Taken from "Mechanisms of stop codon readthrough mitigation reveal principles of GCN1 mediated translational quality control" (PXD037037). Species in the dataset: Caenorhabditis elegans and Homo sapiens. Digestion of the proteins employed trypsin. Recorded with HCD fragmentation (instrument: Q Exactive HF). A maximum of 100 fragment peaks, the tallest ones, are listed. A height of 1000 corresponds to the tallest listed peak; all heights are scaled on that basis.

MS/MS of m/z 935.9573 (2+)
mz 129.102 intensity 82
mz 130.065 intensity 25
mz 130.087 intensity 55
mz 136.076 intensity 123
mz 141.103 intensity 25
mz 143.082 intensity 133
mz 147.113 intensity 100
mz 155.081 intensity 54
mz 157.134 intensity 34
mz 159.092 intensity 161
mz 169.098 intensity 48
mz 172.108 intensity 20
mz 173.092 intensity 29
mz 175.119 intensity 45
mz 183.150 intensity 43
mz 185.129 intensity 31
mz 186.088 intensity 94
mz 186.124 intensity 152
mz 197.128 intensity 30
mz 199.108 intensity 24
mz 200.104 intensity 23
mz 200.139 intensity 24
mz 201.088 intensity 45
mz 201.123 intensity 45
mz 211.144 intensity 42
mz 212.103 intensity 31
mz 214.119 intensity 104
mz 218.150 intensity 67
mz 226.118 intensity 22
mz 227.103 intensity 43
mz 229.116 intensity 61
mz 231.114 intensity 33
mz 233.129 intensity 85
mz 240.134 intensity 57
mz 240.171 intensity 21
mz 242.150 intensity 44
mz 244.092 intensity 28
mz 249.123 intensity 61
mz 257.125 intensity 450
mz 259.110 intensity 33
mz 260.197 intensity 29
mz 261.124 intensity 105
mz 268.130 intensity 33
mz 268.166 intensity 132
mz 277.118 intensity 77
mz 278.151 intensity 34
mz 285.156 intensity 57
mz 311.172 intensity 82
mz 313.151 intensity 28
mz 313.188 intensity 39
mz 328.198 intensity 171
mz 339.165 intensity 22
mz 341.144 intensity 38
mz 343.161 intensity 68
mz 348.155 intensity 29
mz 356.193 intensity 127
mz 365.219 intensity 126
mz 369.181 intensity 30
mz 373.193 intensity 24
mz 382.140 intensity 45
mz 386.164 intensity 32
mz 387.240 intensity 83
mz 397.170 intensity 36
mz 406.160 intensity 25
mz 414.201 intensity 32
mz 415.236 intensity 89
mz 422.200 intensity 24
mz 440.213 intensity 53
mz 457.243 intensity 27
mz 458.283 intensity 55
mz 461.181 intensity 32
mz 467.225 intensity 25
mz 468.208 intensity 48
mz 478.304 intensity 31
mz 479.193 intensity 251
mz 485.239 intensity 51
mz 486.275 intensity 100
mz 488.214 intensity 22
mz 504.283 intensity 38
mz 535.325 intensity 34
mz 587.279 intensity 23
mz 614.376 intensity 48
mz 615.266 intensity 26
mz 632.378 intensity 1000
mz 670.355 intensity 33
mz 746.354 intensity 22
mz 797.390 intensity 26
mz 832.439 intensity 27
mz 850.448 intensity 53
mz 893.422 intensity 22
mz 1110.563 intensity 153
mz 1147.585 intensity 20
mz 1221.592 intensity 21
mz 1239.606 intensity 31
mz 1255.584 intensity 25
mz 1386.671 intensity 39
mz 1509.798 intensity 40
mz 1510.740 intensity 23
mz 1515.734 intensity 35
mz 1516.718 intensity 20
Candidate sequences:
1. AANVEFEPYW(diox)PGLFAK [high]
Molecular formula: C90H123N19O25 | Calculated monoisotopic mass: 1869.8938 Da | Error: +3.4 ppm | Matched intensity: 73% | Bond coverage: 13 of 15 | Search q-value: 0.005 | Protein's organism: Caenorhabditis elegans | Order not fixed by the main ion series: P8-Y9
Explained peaks:
- 632.378: y6
- 257.125: b3
- 479.193: internal-PYW(diox)
- 328.198: a4
- 159.092: imm(W)
- 1110.563: y9
- 186.124: internal-NV-CO
- 143.082: b2
- 268.166: internal-PGL
- 356.193: b4
- 365.219: y3
- 136.076: imm(Y)
- 261.124: internal-PY
- 214.119: internal-NV
- 486.275: internal-PGLFA
- 147.113: y1
- 186.088: internal-AN
- 415.236: internal-PGLF
- 233.129: internal-PY-CO
- 129.102: y1-H2O
- 277.118: internal-EF
- 343.161: internal-NVE
- 218.150: y2
- 249.123: internal-EF-CO
- 229.116: internal-VE
- 285.156: internal-ANV
- 130.087: y1-NH3
- 155.081: internal-PG
- 850.448: y7
- 485.239: b5
- 468.208: b5-NH3
- 382.140: internal-YW(diox)
- 201.123: y2-NH3
- 227.103: internal-EP
- 1386.671: y11
- 535.325: y5
- 259.110: internal-EF-H2O
- 414.201: internal-ANVE
- 1239.606: y10
- 478.304: y4
- 457.243: a5
- 467.225: b5-H2O
- 406.160: internal-EFE
- 199.108: internal-EP-CO
- 200.139: y2-H2O
- 746.354: internal-PYW(diox)PGL
- 339.165: b4-NH3
- 1221.592: y10-H2O